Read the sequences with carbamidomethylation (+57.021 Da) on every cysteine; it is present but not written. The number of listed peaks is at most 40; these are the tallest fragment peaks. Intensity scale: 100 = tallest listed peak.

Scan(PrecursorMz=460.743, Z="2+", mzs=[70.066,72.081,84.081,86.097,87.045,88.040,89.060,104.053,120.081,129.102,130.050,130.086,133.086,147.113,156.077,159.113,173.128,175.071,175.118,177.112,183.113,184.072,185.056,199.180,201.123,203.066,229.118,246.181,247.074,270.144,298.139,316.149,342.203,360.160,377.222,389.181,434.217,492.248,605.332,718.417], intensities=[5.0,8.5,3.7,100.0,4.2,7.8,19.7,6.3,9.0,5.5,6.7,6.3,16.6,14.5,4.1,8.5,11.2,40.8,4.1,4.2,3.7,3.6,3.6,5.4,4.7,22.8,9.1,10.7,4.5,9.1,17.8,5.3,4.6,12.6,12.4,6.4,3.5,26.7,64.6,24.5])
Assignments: 147.113 is y(1), 246.181 is y(2), 377.222 is y(3), 492.248 is y(4), 605.332 is y(5), 718.417 is y(6), 203.066 is b(2), 316.149 is b(3), 129.102 is y(1)-H2O, 130.086 is y(1)-NH3, 185.056 is b(2)-H2O, 298.139 is b(3)-H2O, 88.040 is a(1), 175.071 is a(2), 173.128 is SI-CO internal, 183.113 is SI-H2O internal, 201.123 is SI internal, 229.118 is LD internal, 247.074 is DM internal, 342.203 is ILD internal, 360.160 is LDM internal, 72.081 is imm(V), 84.081 is imm(K-NH3), 86.097 is imm(L/I), 104.053 is imm(M)
Proposed peptides:
1. DSILDMVK: 99%
Theoretical neutral mass: 919.4685 Da
Intensity explained: 80%
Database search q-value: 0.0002

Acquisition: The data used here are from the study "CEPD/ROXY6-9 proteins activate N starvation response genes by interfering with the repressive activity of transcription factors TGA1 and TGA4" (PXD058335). The sample analysed here came from Arabidopsis thaliana. Conditions of this sample: strain: Col-0; material: root; treatment: biotin 150 µM, 1 h; extract: streptavidin pull-down of biotinylated proteins. Proteins were cut into peptides with trypsin. The peptides were measured on Q Exactive HF. Where isotope peaks gave a fragment's charge, it was converted to its singly charged m/z.